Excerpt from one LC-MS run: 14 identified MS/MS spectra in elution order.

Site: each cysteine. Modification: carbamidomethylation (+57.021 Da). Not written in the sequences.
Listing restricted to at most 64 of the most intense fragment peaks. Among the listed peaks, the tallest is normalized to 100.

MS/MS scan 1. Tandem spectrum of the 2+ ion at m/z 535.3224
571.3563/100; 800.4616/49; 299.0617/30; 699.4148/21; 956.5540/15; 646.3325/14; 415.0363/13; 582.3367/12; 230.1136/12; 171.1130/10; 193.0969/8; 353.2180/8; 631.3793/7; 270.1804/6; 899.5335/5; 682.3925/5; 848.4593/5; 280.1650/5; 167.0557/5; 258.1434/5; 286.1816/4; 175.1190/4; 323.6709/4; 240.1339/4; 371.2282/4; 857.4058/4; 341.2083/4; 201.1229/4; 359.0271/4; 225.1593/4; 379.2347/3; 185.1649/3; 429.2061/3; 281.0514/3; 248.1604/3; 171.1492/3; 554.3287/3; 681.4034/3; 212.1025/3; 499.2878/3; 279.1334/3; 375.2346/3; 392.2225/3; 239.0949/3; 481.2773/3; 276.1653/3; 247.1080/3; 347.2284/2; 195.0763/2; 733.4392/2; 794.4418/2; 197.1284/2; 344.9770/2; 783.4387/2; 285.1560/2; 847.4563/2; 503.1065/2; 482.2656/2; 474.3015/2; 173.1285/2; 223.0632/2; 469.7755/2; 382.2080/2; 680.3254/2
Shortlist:
1. LGVTQPVVTR (99%)
Calculated mass: 1068.6291 Da
Precursor error: +1.0 ppm
Intensity explained: 64%
From protein: Protein translocase subunit SecD (secD, O67102)
Neutral mass: 1068.630 Da
Stretches of unproven order: none
Explained peaks: {"y1": 175.12, "y2": 276.17, "y3": 375.23, "y4": 474.30, "y5": 571.36, "y5^2+": 286.18, "y6": 699.41, "y7": 800.46, "y8": 899.53, "y9": 956.55, "b2": 171.11, "b3": 270.18, "b4": 371.23, "b5": 499.29, "y5-NH3": 554.33, "y6-H2O": 681.40, "y6-NH3": 682.39, "y6-H2O^2+": 341.21, "y7-NH3": 783.44, "y7-NH3^2+": 392.22, "y9-H2O^2+": 469.78, "b4-H2O": 353.22, "b5-H2O": 481.28, "b5-NH3": 482.27, "internal-VT-CO": 173.13, "internal-PV": 197.13, "internal-VT": 201.12, "internal-TQ-H2O": 212.10, "internal-TQ": 230.11, "internal-GVT-H2O": 240.13, "internal-GVT": 258.14}

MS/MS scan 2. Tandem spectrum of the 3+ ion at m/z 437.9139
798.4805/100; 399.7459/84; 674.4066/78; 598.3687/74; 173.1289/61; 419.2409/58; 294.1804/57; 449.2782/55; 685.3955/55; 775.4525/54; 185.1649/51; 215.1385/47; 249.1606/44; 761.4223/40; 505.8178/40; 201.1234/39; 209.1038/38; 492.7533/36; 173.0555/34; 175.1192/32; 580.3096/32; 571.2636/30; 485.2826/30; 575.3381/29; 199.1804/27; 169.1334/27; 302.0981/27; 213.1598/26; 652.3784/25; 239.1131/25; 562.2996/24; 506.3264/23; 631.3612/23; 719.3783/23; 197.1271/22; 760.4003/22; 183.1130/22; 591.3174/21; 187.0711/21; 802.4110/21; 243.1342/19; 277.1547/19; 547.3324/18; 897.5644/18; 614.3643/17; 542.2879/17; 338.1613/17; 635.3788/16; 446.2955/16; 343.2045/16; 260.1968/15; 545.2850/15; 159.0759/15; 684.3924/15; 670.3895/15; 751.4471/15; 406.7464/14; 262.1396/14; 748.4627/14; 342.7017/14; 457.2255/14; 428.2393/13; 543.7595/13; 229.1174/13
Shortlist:
1. DGELVLARPVDK (99%)
Calculated mass: 1310.7194 Da
Precursor error: +0.3 ppm
Intensity explained: 24%
From protein: Uncharacterized protein aq_1845 (aq_1845, O67699)
Neutral mass: 1310.720 Da
Stretches of unproven order: D1-G2, R8-V10, D11-K12
Explained peaks: {"y2": 262.14, "y5": 614.36, "y6": 685.40, "y6^2+": 343.20, "y7": 798.48, "y7^2+": 399.75, "y8": 897.56, "y8^2+": 449.28, "y9^2+": 505.82, "b2": 173.06, "b3": 302.10}
Another precursor seems to contribute: VTVESVLK, 2+, precursor 437.77. Ions: b2 201.12, y2 260.20, y4 446.30, y5 575.34, y6 674.41, y7 775.45

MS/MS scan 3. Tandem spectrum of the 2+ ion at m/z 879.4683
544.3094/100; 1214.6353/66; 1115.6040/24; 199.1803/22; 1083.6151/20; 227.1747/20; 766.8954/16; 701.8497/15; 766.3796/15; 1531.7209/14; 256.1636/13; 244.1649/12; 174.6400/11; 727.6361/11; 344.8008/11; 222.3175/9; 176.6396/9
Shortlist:
1. ILESAESQLKDPSNVK (90%)
Calculated mass: 1756.9207 Da
Precursor error: +0.8 ppm
Intensity explained: 67%
From protein: RNA polymerase-binding transcription factor DksA (dksA, O67865)
Neutral mass: 1756.922 Da
Stretches of unproven order: S4-E6, S7-D11, P12-K16
Explained peaks: {"y5": 544.31, "y10": 1115.60, "y13^2+": 701.85, "y14^2+": 766.38, "b2": 227.17, "b11": 1214.64, "a2": 199.18}

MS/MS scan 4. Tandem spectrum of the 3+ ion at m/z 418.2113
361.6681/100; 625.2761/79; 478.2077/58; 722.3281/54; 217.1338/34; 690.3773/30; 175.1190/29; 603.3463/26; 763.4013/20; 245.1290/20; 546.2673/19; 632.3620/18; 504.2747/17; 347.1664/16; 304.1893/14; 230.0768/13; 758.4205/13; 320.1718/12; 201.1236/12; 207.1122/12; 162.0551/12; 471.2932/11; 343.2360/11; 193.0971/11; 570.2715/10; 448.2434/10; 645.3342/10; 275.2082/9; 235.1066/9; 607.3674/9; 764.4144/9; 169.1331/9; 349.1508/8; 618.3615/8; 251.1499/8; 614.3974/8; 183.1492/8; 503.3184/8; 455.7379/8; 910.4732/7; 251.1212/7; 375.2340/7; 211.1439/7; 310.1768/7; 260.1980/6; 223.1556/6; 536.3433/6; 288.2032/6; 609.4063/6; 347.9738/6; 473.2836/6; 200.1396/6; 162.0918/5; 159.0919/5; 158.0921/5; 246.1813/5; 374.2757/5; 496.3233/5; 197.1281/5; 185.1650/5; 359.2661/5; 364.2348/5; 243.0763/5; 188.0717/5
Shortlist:
1. LGGDFMEEVKK (90%)
Calculated mass: 1251.6169 Da
Precursor error: -3.9 ppm
Intensity explained: 10%
From protein: Chorismate synthase (aroC, O66493)
Neutral mass: 1251.612 Da
Stretches of unproven order: G2-D4
Explained peaks: {"y2": 275.21, "y3": 374.28, "y4": 503.32, "y5": 632.36, "y6": 763.40, "y7": 910.47, "y7^2+": 455.74, "y10^2+": 570.27, "a3": 200.14}

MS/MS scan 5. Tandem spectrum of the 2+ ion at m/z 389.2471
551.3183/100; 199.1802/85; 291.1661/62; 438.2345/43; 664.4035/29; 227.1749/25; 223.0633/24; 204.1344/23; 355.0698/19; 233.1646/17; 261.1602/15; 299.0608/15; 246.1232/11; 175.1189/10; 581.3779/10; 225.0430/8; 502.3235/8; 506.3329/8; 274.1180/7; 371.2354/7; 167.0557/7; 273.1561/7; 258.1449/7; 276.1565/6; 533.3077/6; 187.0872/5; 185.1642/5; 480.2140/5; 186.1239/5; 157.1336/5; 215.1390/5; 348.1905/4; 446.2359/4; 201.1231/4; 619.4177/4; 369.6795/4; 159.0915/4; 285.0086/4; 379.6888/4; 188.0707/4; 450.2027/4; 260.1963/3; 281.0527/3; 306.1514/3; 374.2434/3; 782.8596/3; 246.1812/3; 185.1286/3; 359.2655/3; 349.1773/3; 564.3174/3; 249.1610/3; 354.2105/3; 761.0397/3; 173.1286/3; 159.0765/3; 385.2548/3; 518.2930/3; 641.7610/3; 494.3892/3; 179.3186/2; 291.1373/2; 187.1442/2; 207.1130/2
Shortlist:
1. IILFSGK (99%)
Calculated mass: 776.4796 Da
Precursor error: +0.0 ppm
Intensity explained: 61%
From protein: Putative arsenical pump-driving ATPase 1 (arsA1, O66908)
Neutral mass: 776.480 Da
Stretches of unproven order: G6-K7
Explained peaks: {"y2": 204.13, "y3": 291.17, "y4": 438.23, "y5": 551.32, "y6": 664.40, "b2": 227.17, "y2-H2O": 186.12, "y3-H2O": 273.16, "y5-H2O": 533.31, "a2": 199.18, "internal-LF-CO": 233.16, "internal-LF": 261.16, "internal-LFS": 348.19, "internal-ILF": 374.24}

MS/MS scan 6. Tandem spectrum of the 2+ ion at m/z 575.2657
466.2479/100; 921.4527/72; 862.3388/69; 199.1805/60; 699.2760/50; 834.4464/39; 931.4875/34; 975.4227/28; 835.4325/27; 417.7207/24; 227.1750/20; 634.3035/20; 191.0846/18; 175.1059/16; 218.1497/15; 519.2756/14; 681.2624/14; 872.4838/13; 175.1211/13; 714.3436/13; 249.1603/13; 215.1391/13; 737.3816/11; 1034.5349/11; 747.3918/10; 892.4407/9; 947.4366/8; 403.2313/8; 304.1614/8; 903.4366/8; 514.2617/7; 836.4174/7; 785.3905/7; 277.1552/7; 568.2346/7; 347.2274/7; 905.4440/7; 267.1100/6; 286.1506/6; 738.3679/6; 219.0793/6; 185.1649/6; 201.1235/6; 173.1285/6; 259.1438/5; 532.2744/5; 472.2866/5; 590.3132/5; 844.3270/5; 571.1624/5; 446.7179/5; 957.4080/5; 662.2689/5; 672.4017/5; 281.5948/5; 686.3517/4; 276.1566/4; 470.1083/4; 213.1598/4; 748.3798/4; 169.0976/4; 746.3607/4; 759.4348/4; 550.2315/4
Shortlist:
1. HEAETMYLVG (99%)
Calculated mass: 1148.5172 Da
Precursor error: -0.3 ppm
Intensity explained: 21%
From protein: Acetolactate synthase (ilvB, O66759)
Neutral mass: 1148.517 Da
Stretches of unproven order: H1-E2, A3-T5, V9-G10
Explained peaks: {"y2": 175.11, "b2": 267.11, "b5": 568.23, "b6": 699.28, "b7": 862.34, "b8": 975.42, "b6-H2O": 681.26, "b7-H2O": 844.33, "b8-H2O": 957.41}

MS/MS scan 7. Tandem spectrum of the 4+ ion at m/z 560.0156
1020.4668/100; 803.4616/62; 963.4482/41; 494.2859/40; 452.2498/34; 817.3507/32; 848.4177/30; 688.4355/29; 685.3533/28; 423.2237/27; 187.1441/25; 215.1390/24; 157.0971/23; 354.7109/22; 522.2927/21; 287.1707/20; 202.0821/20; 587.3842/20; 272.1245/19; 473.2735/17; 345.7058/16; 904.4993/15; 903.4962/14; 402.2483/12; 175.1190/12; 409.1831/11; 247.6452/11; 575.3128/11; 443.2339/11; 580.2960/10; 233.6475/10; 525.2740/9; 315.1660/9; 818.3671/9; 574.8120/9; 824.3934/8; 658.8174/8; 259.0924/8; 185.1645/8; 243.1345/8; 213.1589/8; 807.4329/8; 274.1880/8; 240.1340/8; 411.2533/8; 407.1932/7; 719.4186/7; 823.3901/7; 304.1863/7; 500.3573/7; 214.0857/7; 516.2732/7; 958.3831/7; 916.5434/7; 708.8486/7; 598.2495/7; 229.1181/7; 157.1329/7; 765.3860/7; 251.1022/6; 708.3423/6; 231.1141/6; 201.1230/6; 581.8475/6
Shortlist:
1. APHSYTGEDMVELNLHGNPR (90%)
Calculated mass: 2236.0331 Da
Precursor error: +0.1 ppm
Intensity explained: 15%
From protein: tRNA modification GTPase MnmE (mnmE, O67030)
Neutral mass: 2236.033 Da
Stretches of unproven order: A1-D9, E12-L13, N14-L15, G17-P19
Explained peaks: {"y1": 175.12, "y4": 443.23, "y5": 580.30, "y7": 807.43, "y9^2+": 525.27, "y10^2+": 574.81, "b9": 958.38, "y8-NH3": 903.50, "y8-NH3^2+": 452.25, "y9-H2O^2+": 516.27, "y10^2+ 13C": 575.31, "y8-NH3 13C": 904.50}
Another precursor seems to contribute: VGDYYVFEK, 2+, precursor 560.27. Ions: b2 157.10, b3 272.12, y3 423.22, y4 522.29, b5 598.25, y5 685.35, y6 848.42, y7 963.45, y8 1020.47

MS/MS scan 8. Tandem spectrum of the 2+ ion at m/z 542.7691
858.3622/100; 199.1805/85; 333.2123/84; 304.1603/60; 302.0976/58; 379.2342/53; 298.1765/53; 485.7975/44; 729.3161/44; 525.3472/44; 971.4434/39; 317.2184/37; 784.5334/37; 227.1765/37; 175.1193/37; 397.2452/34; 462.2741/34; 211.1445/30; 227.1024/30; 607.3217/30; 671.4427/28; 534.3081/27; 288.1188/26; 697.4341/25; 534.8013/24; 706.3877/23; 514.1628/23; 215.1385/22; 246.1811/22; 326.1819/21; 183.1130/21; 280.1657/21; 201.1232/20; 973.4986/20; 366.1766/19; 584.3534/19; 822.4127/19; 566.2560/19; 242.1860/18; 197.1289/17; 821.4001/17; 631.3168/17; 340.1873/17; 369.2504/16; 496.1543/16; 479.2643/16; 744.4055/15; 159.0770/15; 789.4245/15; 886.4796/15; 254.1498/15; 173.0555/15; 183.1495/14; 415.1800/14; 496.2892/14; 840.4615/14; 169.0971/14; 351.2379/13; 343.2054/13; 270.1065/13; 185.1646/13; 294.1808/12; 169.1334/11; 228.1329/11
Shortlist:
1. ILEYFDER (99%)
Calculated mass: 1083.5237 Da
Precursor error: -0.0 ppm
Intensity explained: 24%
From protein: Type II/III secretion system secretin-like domain-containing protein (aq_585, O66850)
Neutral mass: 1083.524 Da
Stretches of unproven order: F5-D6
Explained peaks: {"y1": 175.12, "y2": 304.16, "y4": 566.26, "y5": 729.32, "y6": 858.36, "y7": 971.44, "b2": 227.18, "a2": 199.18}

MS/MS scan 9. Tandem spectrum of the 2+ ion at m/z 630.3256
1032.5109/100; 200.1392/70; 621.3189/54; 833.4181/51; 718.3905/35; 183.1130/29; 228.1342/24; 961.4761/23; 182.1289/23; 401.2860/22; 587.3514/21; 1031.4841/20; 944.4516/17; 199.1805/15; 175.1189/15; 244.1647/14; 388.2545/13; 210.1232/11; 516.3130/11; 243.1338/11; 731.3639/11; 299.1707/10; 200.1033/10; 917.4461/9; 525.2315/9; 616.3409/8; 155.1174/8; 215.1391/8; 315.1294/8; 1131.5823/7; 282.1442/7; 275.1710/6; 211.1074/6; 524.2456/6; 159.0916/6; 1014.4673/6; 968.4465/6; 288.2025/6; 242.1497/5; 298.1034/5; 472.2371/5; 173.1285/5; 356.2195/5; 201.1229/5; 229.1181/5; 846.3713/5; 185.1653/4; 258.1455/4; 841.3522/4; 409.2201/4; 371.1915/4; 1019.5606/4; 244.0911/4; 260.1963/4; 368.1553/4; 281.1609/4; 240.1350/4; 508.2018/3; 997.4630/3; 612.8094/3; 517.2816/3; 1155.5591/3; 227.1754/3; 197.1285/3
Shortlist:
1. QVAQDMADILR (99%)
Calculated mass: 1258.6340 Da
Precursor error: +2.1 ppm
Intensity explained: 70%
From protein: Fructose-1,6-bisphosphate aldolase/phosphatase (fbp, O67659)
Neutral mass: 1258.637 Da
Stretches of unproven order: none
Explained peaks: {"y1": 175.12, "y2": 288.20, "y3": 401.29, "y4": 516.31, "y5": 587.35, "y6": 718.39, "y7": 833.42, "y8": 961.48, "y9": 1032.51, "y10": 1131.58, "b2": 228.13, "b3": 299.17, "y8-NH3": 944.45, "y8-H2O^2+": 472.24, "b2-H2O": 210.12, "b2-NH3": 211.11, "b3-H2O": 281.16, "b3-NH3": 282.14, "b4-H2O": 409.22, "b5-H2O": 524.25, "b5-NH3": 525.23, "b8-H2O": 841.35, "a2": 200.14, "precursor-H2O^2+": 621.32, "internal-IL-CO": 199.18, "internal-AQ": 200.10, "internal-DI-CO": 201.12, "internal-IL": 227.18, "internal-DI": 229.12, "internal-QD": 244.09, "internal-AQD": 315.13}

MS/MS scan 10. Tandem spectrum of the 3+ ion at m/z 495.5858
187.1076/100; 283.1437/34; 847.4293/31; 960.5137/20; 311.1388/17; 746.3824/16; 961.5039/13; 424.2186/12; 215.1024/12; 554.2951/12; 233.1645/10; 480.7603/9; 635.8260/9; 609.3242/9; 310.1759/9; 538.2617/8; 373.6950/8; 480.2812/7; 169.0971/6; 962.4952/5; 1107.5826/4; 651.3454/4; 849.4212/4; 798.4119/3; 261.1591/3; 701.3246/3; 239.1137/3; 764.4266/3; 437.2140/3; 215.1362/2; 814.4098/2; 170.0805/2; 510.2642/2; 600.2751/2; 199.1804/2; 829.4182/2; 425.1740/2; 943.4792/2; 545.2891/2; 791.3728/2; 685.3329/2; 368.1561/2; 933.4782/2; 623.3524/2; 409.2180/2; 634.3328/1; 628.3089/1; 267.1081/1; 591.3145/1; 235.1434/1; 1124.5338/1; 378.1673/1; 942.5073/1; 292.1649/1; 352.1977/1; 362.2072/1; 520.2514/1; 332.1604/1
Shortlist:
1. DVYFITHEGIYK (99%)
Calculated mass: 1483.7347 Da
Precursor error: +0.6 ppm
Intensity explained: 82%
From protein: Uncharacterized protein aq_545 (aq_545, O66822)
Neutral mass: 1483.736 Da
Stretches of unproven order: D1-V2, G9-I10, Y11-K12
Explained peaks: {"y2": 310.18, "y4": 480.28, "y5": 609.32, "y6": 746.38, "y6^2+": 373.70, "y7": 847.43, "y7^2+": 424.22, "y8": 960.51, "y8^2+": 480.76, "y9": 1107.58, "y9^2+": 554.30, "y10^2+": 635.83, "b2": 215.10, "b3": 378.17, "y2-H2O": 292.16, "y5-H2O": 591.31, "y7-H2O": 829.42, "y8-H2O": 942.51, "y8-NH3": 943.48, "y9-H2O^2+": 545.29, "a2": 187.11, "internal-FI-CO": 233.16, "internal-TH": 239.11, "internal-FI": 261.16, "internal-HE": 267.11, "internal-YF-CO": 283.14, "internal-YF": 311.14, "internal-ITH": 352.20, "internal-FIT": 362.21, "internal-THE": 368.16, "internal-THEG": 425.17, "internal-HEGI": 437.21}

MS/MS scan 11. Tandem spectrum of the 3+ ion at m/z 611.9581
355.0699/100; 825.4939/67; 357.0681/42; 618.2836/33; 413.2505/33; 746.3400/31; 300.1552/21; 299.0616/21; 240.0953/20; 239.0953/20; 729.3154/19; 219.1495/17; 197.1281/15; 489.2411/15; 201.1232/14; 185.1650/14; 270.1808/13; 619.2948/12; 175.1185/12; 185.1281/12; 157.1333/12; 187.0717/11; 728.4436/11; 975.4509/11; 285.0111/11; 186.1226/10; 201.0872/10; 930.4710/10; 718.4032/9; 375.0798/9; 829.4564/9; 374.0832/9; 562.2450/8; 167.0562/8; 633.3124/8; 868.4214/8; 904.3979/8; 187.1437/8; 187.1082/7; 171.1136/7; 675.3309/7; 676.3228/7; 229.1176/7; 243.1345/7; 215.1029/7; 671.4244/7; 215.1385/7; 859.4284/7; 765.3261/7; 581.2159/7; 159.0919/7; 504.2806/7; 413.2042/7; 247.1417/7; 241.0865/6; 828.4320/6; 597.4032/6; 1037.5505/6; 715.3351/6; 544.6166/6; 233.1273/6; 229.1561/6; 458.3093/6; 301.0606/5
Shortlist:
1. FVNVDAEEALQEANER (90%)
Calculated mass: 1832.8541 Da
Precursor error: -0.9 ppm
Intensity explained: 19%
From protein: Nucleoside triphosphate pyrophosphohydrolase (aq_342, O66673)
Neutral mass: 1832.852 Da
Stretches of unproven order: F1-V2, N3-E8, A13-E15
Explained peaks: {"y1": 175.12, "y4": 489.24, "y5": 618.28, "y6": 746.34, "y7": 859.43, "y8": 930.47, "b2": 247.14, "b8": 904.40, "b9": 975.45, "y6-NH3": 729.32, "a2": 219.15}

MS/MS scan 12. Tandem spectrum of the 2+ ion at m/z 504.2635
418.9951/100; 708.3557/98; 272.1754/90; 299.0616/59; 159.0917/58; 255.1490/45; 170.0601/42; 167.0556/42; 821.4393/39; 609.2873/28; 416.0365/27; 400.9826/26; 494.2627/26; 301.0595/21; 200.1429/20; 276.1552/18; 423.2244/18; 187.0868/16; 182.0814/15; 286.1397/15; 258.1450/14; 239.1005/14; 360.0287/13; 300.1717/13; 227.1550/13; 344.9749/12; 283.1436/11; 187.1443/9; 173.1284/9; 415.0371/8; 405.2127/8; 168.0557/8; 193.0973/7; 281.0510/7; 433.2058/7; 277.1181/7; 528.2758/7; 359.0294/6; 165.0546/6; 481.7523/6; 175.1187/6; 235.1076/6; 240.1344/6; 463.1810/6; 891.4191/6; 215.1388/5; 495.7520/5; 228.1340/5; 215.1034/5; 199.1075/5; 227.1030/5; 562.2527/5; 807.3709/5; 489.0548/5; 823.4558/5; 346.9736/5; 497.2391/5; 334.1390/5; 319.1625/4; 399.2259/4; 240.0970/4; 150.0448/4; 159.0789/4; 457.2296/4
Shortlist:
1. WIVDAFEK (99%)
Calculated mass: 1006.5124 Da
Precursor error: +0.1 ppm
Intensity explained: 41%
From protein: 4Fe-4S Mo/W bis-MGD-type domain-containing protein (aq_116, O66518)
Neutral mass: 1006.512 Da
Stretches of unproven order: E7-K8
Explained peaks: {"y2": 276.16, "y3": 423.22, "y4": 494.26, "y5": 609.29, "y6": 708.36, "y7": 821.44, "b2": 300.17, "y2-H2O": 258.15, "y3-H2O": 405.21, "a2": 272.18, "precursor-NH3^2+": 495.75, "internal-VDA": 286.14, "internal-DAF": 334.14, "internal-IVDA": 399.23, "internal-VDAF": 433.21, "internal-DAFE": 463.18, "imm W": 159.09}

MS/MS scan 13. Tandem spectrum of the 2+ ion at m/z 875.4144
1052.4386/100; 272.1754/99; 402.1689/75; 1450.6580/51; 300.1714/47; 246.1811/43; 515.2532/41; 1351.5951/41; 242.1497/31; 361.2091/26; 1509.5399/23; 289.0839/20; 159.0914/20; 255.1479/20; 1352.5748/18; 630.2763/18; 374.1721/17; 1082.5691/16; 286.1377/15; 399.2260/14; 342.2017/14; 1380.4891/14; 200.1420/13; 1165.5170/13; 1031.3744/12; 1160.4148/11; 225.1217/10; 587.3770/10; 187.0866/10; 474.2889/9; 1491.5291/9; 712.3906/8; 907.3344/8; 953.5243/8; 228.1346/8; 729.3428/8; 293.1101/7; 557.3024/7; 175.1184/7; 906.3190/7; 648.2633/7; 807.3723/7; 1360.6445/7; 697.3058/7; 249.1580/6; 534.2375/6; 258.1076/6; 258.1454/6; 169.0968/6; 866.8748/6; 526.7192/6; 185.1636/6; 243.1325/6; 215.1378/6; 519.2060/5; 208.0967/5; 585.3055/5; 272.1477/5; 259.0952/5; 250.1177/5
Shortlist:
1. WIVGEIPEEYEEEK (90%)
Calculated mass: 1748.8145 Da
Precursor error: -0.1 ppm
Intensity explained: 42%
From protein: Hemolysin homolog protein (hlyC, O67884)
Neutral mass: 1748.814 Da
Stretches of unproven order: W1-I2, G4-E5, P7-E9, E11-K14
Explained peaks: {"y4": 534.24, "y5": 697.31, "y8": 1052.44, "y8^2+": 526.72, "y9": 1165.52, "y11": 1351.60, "y12": 1450.66, "b2": 300.17, "b5": 585.31, "y2-H2O": 258.15, "a2": 272.18, "internal-VGE": 286.14, "internal-IVGE": 399.23, "internal-PEEY": 519.21, "imm W": 159.09}

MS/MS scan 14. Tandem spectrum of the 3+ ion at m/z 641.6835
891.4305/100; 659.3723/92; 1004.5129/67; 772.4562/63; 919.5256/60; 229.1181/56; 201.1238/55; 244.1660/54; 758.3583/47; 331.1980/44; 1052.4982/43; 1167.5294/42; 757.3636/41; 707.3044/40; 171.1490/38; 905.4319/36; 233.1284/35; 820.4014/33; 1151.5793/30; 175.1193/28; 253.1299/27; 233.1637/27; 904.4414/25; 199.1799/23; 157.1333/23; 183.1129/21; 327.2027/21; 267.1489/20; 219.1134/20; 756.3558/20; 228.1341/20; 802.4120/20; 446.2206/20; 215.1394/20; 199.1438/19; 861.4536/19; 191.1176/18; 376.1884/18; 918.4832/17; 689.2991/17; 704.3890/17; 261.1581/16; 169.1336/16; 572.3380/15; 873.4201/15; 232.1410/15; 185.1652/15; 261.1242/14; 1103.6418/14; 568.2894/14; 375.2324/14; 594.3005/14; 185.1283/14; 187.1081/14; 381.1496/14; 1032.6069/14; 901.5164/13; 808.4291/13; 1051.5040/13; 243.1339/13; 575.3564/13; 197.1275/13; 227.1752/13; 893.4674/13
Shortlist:
1. NEHPQTIALFLSQLSPK (99%)
Calculated mass: 1922.0262 Da
Precursor error: +1.3 ppm
Intensity explained: 51%
From protein: Flagellar motor switch protein FliG (fliG, O66891)
Neutral mass: 1922.029 Da
Stretches of unproven order: N1-H3, P4-T6, Q13-L14, P16-K17
Explained peaks: {"y2": 244.17, "y3": 331.20, "y5": 572.34, "y6": 659.37, "y7": 772.46, "y8": 919.53, "y9": 1032.61, "y10": 1103.64, "b3": 381.15, "b6": 707.30, "b7": 820.40, "b8": 891.43, "b8^2+": 446.22, "b9": 1004.51, "b10": 1151.58, "y8-H2O": 901.52, "b6-H2O": 689.30, "b8-H2O": 873.42, "internal-IA-CO": 157.13, "internal-LS-H2O": 183.11, "internal-IA": 185.13, "internal-TI-H2O": 197.13, "internal-LS": 201.12, "internal-TI": 215.14, "internal-LF-CO": 233.16, "internal-LF": 261.16}

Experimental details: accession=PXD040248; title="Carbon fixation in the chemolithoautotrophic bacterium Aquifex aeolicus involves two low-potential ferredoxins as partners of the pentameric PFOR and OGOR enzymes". Source organism: Aquifex aeolicus. Recorded for this sample: strain: VF5; material: cells; medium: SME mineral medium with thiosulfate under H2/CO2; time: late exponential phase; extract: total protein extract (5% SDS), S-Trap digestion. Digestion protease: trypsin. Spectra from Q Exactive, fragmentation method HCD.